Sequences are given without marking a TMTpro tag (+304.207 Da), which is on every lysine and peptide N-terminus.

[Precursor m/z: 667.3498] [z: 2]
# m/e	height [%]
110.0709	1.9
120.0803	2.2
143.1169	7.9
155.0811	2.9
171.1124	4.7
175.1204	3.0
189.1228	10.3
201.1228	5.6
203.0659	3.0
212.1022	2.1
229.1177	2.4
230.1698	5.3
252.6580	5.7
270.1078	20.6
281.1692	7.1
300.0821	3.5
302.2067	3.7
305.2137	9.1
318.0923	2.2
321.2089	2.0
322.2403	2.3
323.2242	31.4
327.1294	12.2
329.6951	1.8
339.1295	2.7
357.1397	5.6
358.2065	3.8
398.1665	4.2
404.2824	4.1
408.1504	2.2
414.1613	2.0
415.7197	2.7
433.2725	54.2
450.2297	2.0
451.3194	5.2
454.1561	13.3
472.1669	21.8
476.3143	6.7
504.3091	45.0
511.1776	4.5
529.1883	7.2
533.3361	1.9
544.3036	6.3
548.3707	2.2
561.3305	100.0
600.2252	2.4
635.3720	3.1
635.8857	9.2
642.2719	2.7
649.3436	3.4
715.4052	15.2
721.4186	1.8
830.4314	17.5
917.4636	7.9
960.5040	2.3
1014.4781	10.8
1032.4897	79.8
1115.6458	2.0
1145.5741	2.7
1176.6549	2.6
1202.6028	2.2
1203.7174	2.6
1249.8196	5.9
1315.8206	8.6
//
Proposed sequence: QAGPGDSDLGL - 99%
Calculated mass: 1332.6846 Da
Share of listed intensity explained: 73%
Bond coverage: 9 of 10
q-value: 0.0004
Protein: Dual specificity phosphatase 29 (Dusp29, Q8BK84)
Residues: 205-215
Taxon: Mus musculus
Order not fixed by the main ion series: P4-G5
Fragment annotation: 155.0811 [internal GP]; 171.1124 [y2-H2O]; 189.1228 [y2]; 201.1228 [internal DL-CO]; 203.0659 [internal DS]; 212.1022 [internal GPG]; 229.1177 [internal DL]; 270.1078 [internal PGD]; 300.0821 [internal DSD-H2O]; 302.2067 [y3]; 305.2137 [whole tag]; 318.0923 [internal DSD]; 327.1294 [internal GPGD]; 357.1397 [internal PGDS]; 433.2725 [b1]; 472.1669 [internal PGDSD]; 476.3143 [a2]; 504.3091 [b2]; 533.3361 [a3]; 544.3036 [b3-NH3]; 561.3305 [b3]; 715.4052 [b5]; 830.4314 [b6]; 917.4636 [b7]; 1014.4781 [b8-H2O]; 1032.4897 [b8]; 1145.5741 [b9]; 1202.6028 [b10]

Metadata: The sample material stems from Mus musculus. Sample details: strain: C57BL/6J; genotype: wild type; mixed in run: ages 6, 15, 24 and 30 months. Protein digestion was performed with trypsin. What were the spectra measured on? Orbitrap Fusion Lumos.